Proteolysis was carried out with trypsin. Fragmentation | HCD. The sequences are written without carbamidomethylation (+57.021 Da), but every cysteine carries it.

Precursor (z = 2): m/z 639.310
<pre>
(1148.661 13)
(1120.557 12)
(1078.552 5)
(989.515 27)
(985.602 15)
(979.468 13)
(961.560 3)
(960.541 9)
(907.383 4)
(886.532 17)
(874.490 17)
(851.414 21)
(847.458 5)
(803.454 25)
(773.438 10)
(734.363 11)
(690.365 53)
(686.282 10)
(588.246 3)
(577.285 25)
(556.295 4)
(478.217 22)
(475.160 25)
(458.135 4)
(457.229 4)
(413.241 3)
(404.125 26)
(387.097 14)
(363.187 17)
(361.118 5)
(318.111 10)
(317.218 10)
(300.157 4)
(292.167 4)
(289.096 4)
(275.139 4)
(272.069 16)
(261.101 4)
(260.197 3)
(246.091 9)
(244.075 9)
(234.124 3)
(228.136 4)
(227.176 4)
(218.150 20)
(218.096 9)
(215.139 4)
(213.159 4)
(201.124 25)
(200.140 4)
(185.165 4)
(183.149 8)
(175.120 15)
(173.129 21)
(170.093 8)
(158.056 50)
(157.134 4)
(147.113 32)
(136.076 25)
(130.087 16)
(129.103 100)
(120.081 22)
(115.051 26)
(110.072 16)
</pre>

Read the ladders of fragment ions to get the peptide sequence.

Precursor m/z 639.310, charge 2+, neutral mass 1276.605 Da.

y series read C-terminus first; origin at water plus a proton (19.018):
y1 147.113: +128.095 = K
y3 363.187: +216.074 = possibly D + T, or E + S (order not shown)
y4 478.217: +115.030 = D
y5 577.285: +99.068 = V
y6 690.365: +113.080 = L/I
y7 803.454: +113.089 = L/I
y8 874.490: +71.036 = A
y9 989.515: +115.025 = D
y10 1120.557: +131.042 = M
From the end of the y ladder to the whole peptide (MH+): 157.06 = N with the terminal +43.01

b ions: N-terminus first, starting mass one proton (1.007):
b1 158.056: +157.049 = N with the terminal +43.01
b2 289.096: +131.040 = M
b3 404.125: +115.029 = D
b4 475.160: +71.035 = A
b5 588.246: +113.086 = L/I

From these steps alone: (carb)-NMDALLVD<216.074>K. Any L could be I.

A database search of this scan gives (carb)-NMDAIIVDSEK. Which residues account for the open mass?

Gap 216.074 -> SE (216.075)
Peptide mass: 1276.597 Da (calculated).

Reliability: secure, 99%
Assignments:
- 129.103: y1-H2O
- 130.087: y1-NH3
- 147.113: y1
- 158.056: b1
- 185.165: int(IV-CO)
- 213.159: int(IV)
- 227.176: int(II)
- 261.101: a2
- 272.069: b2-NH3
- 289.096: b2
- 300.157: int(DAI)
- 318.111: int(MDA)
- 363.187: y3
- 387.097: b3-NH3
- 404.125: b3
- 413.241: int(DAII)
- 458.135: b4-NH3
- 475.160: b4
- 478.217: y4
- 577.285: y5
- 588.246: b5
- 690.365: y6
- 803.454: y7
- 874.490: y8
- 989.515: y9
- 1120.557: y10
Probable second peptide in the scan: KYVLDDLIVAK, 2+, precursor 638.88. Ions: y2 218.150, b2 292.167, y3 317.218, y7 773.438, b7 847.458, y8 886.532, b8 960.541, y10 1148.661